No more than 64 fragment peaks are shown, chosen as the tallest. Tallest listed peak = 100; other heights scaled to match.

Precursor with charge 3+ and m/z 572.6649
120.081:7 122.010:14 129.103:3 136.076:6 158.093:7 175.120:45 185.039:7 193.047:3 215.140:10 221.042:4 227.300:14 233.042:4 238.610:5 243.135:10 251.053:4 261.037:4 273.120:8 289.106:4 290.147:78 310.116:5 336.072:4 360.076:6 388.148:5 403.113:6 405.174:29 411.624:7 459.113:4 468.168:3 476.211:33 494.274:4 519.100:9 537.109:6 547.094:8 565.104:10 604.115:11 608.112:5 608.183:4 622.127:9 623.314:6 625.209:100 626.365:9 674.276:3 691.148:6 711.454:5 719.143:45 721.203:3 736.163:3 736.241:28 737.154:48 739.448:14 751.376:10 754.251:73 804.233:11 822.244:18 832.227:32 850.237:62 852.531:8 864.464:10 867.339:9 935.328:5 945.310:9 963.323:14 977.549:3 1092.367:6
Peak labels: 175.12: y1; 494.27: y4; 623.31: y5; 751.38: y6; 864.46: y7; 977.55: y8; 626.37: b5; 739.45: b6; 852.53: b7; 158.09: y1-NH3; 711.45: a6; 120.08: F immonium
Interpretation: RVIEQLLLQETFAR
Certainty: 0.90
Modifications: none; Molecular formula: C77H130N22O22; Monoisotopic mass: 1714.9730 Da; Error: -0.1 ppm; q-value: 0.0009; Measured neutral mass: 1714.973 Da; Order not fixed by the main ion series: R1-Q5, T11-A13

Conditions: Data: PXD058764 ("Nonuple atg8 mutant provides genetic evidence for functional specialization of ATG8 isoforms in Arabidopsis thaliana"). Source organism: Arabidopsis thaliana. Experimental condition: strain: Col-0; material: seedlings, 7-day-old; extract: streptavidin pull-down of biotinylated proteins, on-bead trypsin digest. The digestion used trypsin. Mass spectrometer Orbitrap Exploris 480, fragmentation HCD.